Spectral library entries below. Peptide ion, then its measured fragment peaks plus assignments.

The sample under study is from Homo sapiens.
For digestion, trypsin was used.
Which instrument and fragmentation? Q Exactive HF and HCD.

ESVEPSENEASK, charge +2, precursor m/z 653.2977
129.10 16 y1-H2O
130.09 7 y1-NH3
136.06 28
147.11 13 y1
159.11 6 SV-CO internal
171.08 9
175.12 15
181.06 6
185.09 4 PS internal
187.11 7 SV internal
189.09 8 a2
199.07 23 b2-H2O
201.12 7 VE-CO internal
209.71 7
213.09 5
217.08 21 b2
229.12 14 VE internal
234.14 6 y2
240.10 5
244.17 4
252.13 10
255.11 11
258.14 4
270.14 7
280.13 11
298.14 32 b3-H2O
305.18 6 y3
306.05 5
314.14 5 EPS internal
316.15 9 b3
330.06 7
359.03 10
361.03 9
394.12 6
431.20 33 y8^2
514.25 14
532.28 4
548.27 9 y5
557.23 5
621.32 11
622.31 4
622.80 4
628.26 6 PSENEA internal
635.29 6
635.78 4
636.27 5
643.33 6
643.81 21
644.79 13
677.31 6 y6
731.37 5
732.37 7
764.35 11 y7
834.41 5
843.39 7 y8-H2O
844.38 4
846.40 6
861.39 100 y8
972.42 9 y9-H2O
990.43 10 y9
991.45 6
1027.48 19
1034.45 5
1089.51 6 y10
Chance of being right: 99%

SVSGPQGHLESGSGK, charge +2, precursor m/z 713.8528
126.05 22
129.10 49 y1-H2O
130.09 15 y1-NH3
136.06 51
138.05 23
144.07 20
147.11 35 y1
156.08 11
159.11 61 a2
175.12 45
181.11 18
185.16 22
186.08 28
187.11 29 b2
204.09 29
204.13 17 y2
209.10 69
226.12 18
258.14 12
289.02 10
291.17 11 y3
302.58 10
303.21 25
304.16 15
435.22 31 y5
442.96 25
464.93 21
548.77 48 y11^2
564.26 26 y6
570.28 10
577.28 41 y12^2
588.30 40
611.79 11 y13-H2O^2
616.82 13
617.31 14
620.80 100 y13^2
625.82 12
648.79 11
650.31 21
657.29 10
665.80 37
677.34 19
685.37 28
695.33 16
696.02 55
696.34 31
697.31 12
704.31 14
704.83 27
705.81 40
814.40 14 y8
864.42 41
864.91 15
871.43 42 y9
970.48 36
1096.53 20 y11
1119.47 17
1153.55 15 y12
1202.51 12
1220.53 48
1240.59 23 y13
1246.63 14
1291.56 26
1317.66 15
Chance of being right: 99%

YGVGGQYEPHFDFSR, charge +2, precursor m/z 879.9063
120.08 8 F immonium
129.10 14
130.07 10
130.09 6
136.08 19 Y immonium
147.11 14
159.09 19
169.10 7
175.12 55 y1
215.14 7
217.14 7
221.09 7 b2
235.11 8
245.13 15
258.14 7
262.15 6 y2
267.11 12
276.15 7
348.19 8
358.21 9
409.22 12 y3
421.70 7
423.22 22
441.25 12
459.26 9
475.23 7
484.72 9
503.23 9
506.73 7
524.27 30
538.75 19
573.27 25
574.31 11
588.32 7
637.37 16
671.31 10 y5
703.35 11
744.85 8
745.34 6
785.31 10
786.36 7
818.88 9
819.38 10
827.88 20
839.88 10
840.39 18
848.89 56
857.90 100
861.43 9
861.89 7
862.40 20
863.46 10
870.90 52
871.40 63
881.90 6
905.43 41 y7
930.47 7
973.42 7
974.49 10
1012.43 6
1034.46 9 y8
1076.50 6
1197.53 11 y9
1439.62 7 y12
Chance of being right: 90%

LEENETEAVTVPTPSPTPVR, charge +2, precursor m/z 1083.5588
175.12 4 y1
215.14 3 a2
226.08 2
227.10 3
243.13 6 b2
244.09 5 EN internal
259.09 3 EE internal
302.14 2
327.13 2
355.12 4 EEN-H2O internal
356.15 4
371.24 4 y3
372.18 3 b3
373.14 4 EEN internal
456.17 3
484.17 2
486.22 2 b4
502.18 2 EENE internal
558.27 2
567.21 2
568.20 2
569.34 3 y5
570.25 2
585.22 2
598.25 2
615.26 6 b5
620.31 6
681.28 2
699.29 3 b6-NH3
716.31 2 b6
753.43 11 y7
797.37 3
810.31 2
827.34 3 b7-H2O
828.33 2 b7-NH3
845.34 3 b7
848.37 2
881.37 2
898.39 3 b8-H2O
899.38 3 b8-NH3
907.50 2
916.39 4 b8
933.52 3 y9-H2O
934.51 2 y9-NH3
951.53 100 y9
981.43 2
997.45 2 b9-H2O
1015.45 3 b9
1039.45 2
1050.60 18 y10
1052.59 2
1081.48 2
1085.55 3
1098.50 5 b10-H2O
1099.49 3 b10-NH3
1107.62 2
1115.52 4
1151.64 39 y11
1250.71 15 y12
1283.61 4
1321.75 15 y13
1450.79 6 y14
1517.59 2
1551.85 8 y15
Chance of being right: 99%